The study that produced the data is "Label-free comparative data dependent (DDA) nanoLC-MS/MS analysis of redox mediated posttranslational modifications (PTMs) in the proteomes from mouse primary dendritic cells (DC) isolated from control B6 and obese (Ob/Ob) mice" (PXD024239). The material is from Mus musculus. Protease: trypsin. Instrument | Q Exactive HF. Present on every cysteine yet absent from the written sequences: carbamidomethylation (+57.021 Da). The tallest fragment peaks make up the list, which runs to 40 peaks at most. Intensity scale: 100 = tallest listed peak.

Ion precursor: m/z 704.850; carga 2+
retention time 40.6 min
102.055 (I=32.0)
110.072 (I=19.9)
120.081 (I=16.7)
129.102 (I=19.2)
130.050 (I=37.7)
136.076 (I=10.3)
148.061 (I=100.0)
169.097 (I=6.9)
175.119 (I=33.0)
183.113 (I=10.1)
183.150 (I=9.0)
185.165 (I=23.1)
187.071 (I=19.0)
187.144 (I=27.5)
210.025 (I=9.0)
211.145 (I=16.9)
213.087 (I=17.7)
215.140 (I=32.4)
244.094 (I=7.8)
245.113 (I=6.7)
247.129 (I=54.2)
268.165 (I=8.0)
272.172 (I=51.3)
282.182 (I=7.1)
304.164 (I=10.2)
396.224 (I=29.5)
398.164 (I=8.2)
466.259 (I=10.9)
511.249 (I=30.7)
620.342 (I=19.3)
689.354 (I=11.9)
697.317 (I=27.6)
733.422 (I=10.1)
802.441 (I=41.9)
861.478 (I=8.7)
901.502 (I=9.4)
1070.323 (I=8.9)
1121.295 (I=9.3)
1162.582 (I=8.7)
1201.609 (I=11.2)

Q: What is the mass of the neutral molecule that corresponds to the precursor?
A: The m/z less the proton mass (1.00728), all multiplied by 2, is 1407.685 Da.

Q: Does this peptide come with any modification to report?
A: Modifications to report: none.

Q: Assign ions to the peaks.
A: 102.055 -> imm(E) | 130.050 -> y1-H2O+ | 148.061 -> y1+ | 183.150 -> a2+ | 211.145 -> b2+ | 247.129 -> y2+ | 268.165 -> int. PGL | 282.182 -> b3+ | 396.224 -> int. PGLQ | 511.249 -> int. PGLQD | 620.342 -> b7+ | 733.422 -> b8+ | 861.478 -> b9+ | 1162.582 -> b12+

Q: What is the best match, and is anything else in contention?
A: LPAPSPGLQDGEVE
Certainty: 99%
Alternatives: none

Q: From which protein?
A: Nuclear pore complex protein Nup93 (Nup93, Q8BJ71), residues 301 to 314.

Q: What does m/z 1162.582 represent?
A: At m/z 1162.582 the ion is b12+, which denotes the first 12 residues (LPAPSPGLQDGE), charge 1+.

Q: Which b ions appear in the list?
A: b2, b3, b7, b8, b9 and b12.

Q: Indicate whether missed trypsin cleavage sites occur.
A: Zero.